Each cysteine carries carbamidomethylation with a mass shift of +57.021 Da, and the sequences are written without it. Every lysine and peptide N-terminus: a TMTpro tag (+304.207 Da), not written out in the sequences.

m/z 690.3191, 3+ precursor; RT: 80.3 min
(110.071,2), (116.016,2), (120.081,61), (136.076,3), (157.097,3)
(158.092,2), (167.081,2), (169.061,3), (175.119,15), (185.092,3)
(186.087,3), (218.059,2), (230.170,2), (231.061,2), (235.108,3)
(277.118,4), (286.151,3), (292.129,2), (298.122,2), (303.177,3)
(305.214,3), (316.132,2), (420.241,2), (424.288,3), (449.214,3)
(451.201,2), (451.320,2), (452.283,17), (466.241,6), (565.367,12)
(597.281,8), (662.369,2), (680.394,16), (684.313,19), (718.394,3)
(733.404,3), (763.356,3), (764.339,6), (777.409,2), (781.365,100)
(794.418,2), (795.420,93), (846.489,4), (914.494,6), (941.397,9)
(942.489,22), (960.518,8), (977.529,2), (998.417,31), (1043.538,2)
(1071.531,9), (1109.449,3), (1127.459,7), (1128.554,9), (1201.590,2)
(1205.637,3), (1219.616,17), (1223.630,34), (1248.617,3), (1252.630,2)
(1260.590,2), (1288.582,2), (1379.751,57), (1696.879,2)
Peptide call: FLDDFEGCPSMYQR
Confidence: high
Elemental formula: C85[13C]7H134N20[15N]2O28S2
Monoisotopic mass: 2067.9355 Da
Precursor mass error: -0.0 ppm
Share of listed intensity explained: 75%
Cleavages seen: 13 of 13
From protein: Gamma-glutamylaminecyclotransferase (Ggact, Q4KM86)
Peak identities: {"175.119": "y1", "303.177": "y2", "466.241": "y3", "597.281": "y4", "684.313": "y5", "781.365": "y6", "941.397": "y7", "998.417": "y8", "1127.459": "y9", "452.283": "b1", "565.367": "b2", "680.394": "b3", "795.420": "b4", "942.489": "b5", "1071.531": "b6", "1128.554": "b7", "1288.582": "b8", "158.092": "y1-NH3", "286.151": "y2-NH3", "449.214": "y3-NH3", "763.356": "y6-H2O", "764.339": "y6-NH3", "1109.449": "y9-H2O", "777.409": "b4-H2O", "424.288": "a1", "914.494": "a5", "1043.538": "a6", "1260.590": "a8", "157.097": "int PS-CO", "167.081": "int PS-H2O", "185.092": "int PS", "218.059": "int GC", "231.061": "int DD", "277.118": "int FE", "292.129": "int YQ", "298.122": "int PSM-H2O", "316.132": "int PSM", "120.081": "imm(F)", "136.076": "imm(Y)", "305.214": "whole tag"}

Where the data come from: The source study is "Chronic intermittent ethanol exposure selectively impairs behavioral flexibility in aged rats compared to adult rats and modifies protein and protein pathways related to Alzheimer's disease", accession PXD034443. The sample was prepared from Rattus norvegicus. The sample: material: hippocampus; time: young adult (8 weeks old at start); tmt mix: ethanol gavage and water gavage rats; fraction: 22. The peptides result from digestion with trypsin. The peptides were measured on Q Exactive HF.